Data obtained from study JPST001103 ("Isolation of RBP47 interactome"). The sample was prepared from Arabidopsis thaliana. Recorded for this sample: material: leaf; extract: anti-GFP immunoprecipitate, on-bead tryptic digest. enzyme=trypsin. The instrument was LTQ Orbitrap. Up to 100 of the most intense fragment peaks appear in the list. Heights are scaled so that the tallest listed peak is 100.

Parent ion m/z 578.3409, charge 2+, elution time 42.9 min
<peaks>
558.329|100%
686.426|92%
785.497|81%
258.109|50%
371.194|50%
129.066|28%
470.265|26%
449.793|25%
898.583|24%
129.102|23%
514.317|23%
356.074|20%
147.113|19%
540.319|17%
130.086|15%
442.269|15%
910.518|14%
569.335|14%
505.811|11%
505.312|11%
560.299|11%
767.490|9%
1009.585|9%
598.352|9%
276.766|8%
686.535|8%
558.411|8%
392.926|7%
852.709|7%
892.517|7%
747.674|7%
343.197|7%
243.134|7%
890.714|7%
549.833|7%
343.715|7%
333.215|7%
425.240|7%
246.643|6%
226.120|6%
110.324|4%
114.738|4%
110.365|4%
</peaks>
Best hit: GAELVKPGASVK (0.99)
Monoisotopic mass: 1154.6659 Da
Precursor mass error: +1.1 ppm
Intensity explained: 85%
Cleavages seen: 9 of 11
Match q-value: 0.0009
Residues whose order the peaks leave open: P7-A9
Interpreted peaks: 147.113 -> y1, 333.215 -> y3, 558.329 -> y6, 686.426 -> y7, 343.715 -> y7²⁺, 785.497 -> y8, 898.583 -> y9, 449.793 -> y9²⁺, 514.317 -> y10²⁺, 549.833 -> y11²⁺, 129.066 -> b2, 258.109 -> b3, 371.194 -> b4, 470.265 -> b5, 598.352 -> b6, 910.518 -> b10, 1009.585 -> b11, 129.102 -> y1-H2O, 130.086 -> y1-NH3, 540.319 -> y6-H2O, 767.490 -> y8-H2O, 505.312 -> y10-H2O²⁺, 505.811 -> y10-NH3²⁺, 442.269 -> a5, 569.335 -> p-H2O²⁺, 226.120 -> int PGA, 243.134 -> int EL